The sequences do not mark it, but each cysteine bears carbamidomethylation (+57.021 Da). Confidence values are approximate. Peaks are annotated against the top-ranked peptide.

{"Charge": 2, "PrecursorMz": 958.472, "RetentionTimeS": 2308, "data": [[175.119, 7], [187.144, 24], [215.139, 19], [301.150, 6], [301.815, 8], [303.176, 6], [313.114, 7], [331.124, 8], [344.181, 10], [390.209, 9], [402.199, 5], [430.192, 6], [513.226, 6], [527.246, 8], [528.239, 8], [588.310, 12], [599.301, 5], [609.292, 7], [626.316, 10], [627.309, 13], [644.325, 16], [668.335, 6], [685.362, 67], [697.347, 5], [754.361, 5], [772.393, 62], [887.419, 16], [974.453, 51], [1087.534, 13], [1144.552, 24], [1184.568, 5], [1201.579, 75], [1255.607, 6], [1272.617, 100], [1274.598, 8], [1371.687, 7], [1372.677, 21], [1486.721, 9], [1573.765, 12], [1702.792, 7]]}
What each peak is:
mz,ion
175.119,y1 +R
303.176,y2 +Q
390.209,y3 +S
588.310,y5 +PT
685.362,y6 +P
887.419,y8 +DS
974.453,y9 +S
1087.534,y10 +L
1201.579,y12 +GG
1272.617,y13 +A
1371.687,y14 +V
215.139,b2 +TI
344.181,b3 +E
644.325,b6 +SNV
1144.552,b12
668.335,y6-NH3
527.246,b5-H2O
626.316,b6-H2O
697.347,b7-H2O
187.144,a2
301.150,internal-SNV
313.114,internal-ESN-H2O
331.124,internal-ESN
430.192,internal-ESNV
Ranking:
- TIESNVAGGLSDSPPTSQR	0.99
Modified residues: none
Formula: C78H130N24O32
Calculated mass: 1914.9283 Da
Intensity explained: 73%
Source protein: Uncharacterized protein (SMACR_07974, A0A8S8ZUF5)
Protein positions: 427-445
Protein's organism: Sordaria macrospora
Measured neutral mass: 1914.929 Da

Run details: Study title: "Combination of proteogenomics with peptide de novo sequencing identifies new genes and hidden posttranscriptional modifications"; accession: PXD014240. Source species: Sordaria macrospora. Proteins were digested with trypsin.